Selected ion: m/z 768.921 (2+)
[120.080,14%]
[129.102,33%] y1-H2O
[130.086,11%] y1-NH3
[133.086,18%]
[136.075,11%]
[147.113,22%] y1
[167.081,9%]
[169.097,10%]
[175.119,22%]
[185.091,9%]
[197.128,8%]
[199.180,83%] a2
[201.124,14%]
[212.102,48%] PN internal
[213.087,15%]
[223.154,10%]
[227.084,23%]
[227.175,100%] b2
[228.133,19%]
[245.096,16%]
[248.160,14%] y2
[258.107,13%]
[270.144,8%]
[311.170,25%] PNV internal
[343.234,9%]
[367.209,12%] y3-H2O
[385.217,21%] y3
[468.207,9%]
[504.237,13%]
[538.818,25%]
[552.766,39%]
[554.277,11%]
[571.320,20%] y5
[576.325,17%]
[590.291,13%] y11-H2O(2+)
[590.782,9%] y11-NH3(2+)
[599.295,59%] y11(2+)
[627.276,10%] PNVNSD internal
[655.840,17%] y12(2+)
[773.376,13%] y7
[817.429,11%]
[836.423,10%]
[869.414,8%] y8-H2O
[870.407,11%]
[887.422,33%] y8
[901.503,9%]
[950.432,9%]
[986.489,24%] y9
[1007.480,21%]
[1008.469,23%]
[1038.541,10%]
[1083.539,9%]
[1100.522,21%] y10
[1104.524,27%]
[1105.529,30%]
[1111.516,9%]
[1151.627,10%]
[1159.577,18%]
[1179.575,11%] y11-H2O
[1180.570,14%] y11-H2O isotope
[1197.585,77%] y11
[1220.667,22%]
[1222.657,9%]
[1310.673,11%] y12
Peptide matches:
1. IILPNVNSDSVHTK: 99%
PTMs: none
Elemental formula: C67H113N19O22
Calculated mass: 1535.8308 Da
Matched intensity: 55%
Bonds covered: 10 of 13
Protein: Probable JmjC domain-containing histone demethylation protein 2C (JMJD1C, Q15652)
Position in protein: 1354-1367
Residues whose order the peaks leave open: S8-D9, S10-V11

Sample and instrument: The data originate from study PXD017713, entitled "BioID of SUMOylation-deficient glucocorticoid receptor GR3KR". The biological material was derived from Homo sapiens. Sample details: strain: Flp-In 293 T-REx; material: cells; genotype: BirA*-GR3KR SUMOylation-deficient glucocorticoid receptor (K277,293,703R), tetracycline-inducible; treatment: dexamethasone; time: 6 h; extract: Strep-Tactin biotin pull-down. Digestion of the proteins employed trypsin. The spectra come from LTQ Orbitrap Elite, and fragmentation was by HCD.